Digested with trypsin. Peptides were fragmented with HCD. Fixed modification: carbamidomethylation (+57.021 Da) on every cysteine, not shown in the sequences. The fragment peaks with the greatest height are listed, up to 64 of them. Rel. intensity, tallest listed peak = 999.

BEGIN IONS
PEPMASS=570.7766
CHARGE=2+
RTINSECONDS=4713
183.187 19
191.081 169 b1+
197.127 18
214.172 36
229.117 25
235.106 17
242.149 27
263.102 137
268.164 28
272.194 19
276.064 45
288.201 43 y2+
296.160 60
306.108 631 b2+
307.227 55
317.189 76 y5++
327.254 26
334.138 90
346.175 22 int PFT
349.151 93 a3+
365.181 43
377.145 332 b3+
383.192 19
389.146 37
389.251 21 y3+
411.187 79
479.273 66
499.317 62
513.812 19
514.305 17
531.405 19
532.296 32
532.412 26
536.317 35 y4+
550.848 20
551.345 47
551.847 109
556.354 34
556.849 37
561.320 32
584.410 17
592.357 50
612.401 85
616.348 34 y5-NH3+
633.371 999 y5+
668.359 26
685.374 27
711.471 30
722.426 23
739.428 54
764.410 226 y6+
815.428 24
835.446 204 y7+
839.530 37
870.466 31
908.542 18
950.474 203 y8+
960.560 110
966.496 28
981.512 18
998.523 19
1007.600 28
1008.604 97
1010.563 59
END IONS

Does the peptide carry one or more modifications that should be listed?
Yes; carbamylation on the N-terminus.

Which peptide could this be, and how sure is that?
(carb)-FDAMPFTLR, 0.99

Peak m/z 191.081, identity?
The ion at m/z 191.081 is b1+, corresponding to the first residue (F), charge 1+.

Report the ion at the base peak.
At m/z 633.371 the ion is y5+, which denotes the last 5 residues (PFTLR), charge 1+.